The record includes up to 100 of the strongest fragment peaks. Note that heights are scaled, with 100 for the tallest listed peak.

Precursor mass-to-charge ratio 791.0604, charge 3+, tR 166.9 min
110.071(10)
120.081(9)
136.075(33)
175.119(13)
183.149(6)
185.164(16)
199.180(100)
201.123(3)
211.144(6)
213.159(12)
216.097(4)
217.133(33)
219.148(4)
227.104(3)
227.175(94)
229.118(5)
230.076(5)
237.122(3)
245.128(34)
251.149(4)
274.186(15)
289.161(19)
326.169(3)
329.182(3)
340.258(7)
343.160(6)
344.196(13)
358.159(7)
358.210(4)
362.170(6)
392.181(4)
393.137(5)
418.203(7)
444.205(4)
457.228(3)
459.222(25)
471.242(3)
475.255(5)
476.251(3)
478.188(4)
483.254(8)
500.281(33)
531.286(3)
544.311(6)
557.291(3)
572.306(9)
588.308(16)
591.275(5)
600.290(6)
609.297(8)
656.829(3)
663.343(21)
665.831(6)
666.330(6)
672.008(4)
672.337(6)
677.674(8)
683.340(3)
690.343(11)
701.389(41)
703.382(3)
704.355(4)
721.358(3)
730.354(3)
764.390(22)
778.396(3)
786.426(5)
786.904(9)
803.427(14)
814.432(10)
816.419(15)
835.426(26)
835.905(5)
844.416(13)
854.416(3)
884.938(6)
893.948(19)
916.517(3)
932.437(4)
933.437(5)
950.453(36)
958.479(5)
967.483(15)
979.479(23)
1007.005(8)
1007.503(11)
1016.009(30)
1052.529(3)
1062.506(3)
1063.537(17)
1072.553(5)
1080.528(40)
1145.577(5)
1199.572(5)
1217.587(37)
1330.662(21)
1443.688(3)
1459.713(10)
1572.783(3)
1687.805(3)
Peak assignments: no assignments
Matches: unknown

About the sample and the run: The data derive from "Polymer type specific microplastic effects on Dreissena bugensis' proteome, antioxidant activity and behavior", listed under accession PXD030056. Organism of origin: Dreissena rostriformis bugensis. Recorded for this sample: material: digestive gland. Proteins were proteolysed with trypsin. MS/MS acquired on Q Exactive HF-X.